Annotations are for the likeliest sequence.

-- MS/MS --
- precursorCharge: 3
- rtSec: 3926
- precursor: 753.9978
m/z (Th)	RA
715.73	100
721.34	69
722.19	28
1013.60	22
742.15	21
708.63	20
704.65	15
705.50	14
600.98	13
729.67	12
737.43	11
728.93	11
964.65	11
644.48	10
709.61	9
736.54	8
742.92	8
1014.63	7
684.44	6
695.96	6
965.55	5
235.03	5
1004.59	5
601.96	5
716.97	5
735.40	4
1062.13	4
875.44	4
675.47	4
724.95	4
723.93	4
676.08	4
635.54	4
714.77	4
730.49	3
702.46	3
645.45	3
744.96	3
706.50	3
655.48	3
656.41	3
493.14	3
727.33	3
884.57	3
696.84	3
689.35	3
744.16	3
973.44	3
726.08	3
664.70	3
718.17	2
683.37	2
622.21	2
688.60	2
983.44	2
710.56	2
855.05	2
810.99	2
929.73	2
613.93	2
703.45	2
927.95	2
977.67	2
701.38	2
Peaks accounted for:
b2	235.03
y3	493.14
y10²⁺	600.98
y4	622.21
y11²⁺	644.48
y18³⁺	708.63
b6-H2O	727.33
b16²⁺	884.57
y17-H3PO4²⁺	964.65
b8	973.44
b17²⁺	977.67
y17²⁺	1013.60
y18²⁺	1062.13
Putative peptide: HPS[Phospho]IETLDSPTGSHVEWC[Carbamidomethyl]K
Conf.: low, 45%
Other possibilities: HPSIETLDS[Phospho]PTGSHVEWC[Carbamidomethyl]K (very low, 35%); HPSIET[Phospho]LDSPTGSHVEWC[Carbamidomethyl]K (very low, 15%)
Source protein: Phosphatidylinositol-3-phosphate phosphatase MTMR1 (Mtmr1, Q9Z2C4)
Species: Mus musculus

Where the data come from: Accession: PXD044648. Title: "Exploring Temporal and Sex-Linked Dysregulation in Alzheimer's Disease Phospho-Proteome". The sample under study is from Mus musculus. Sample details: material: hippocampus; time: 9 months of age; extract: TiO2-enriched phosphopeptides. Digestion was done with trypsin. Setup: LTQ Orbitrap Elite, CID. Expect fragment mass errors of up to 0.5 m/z.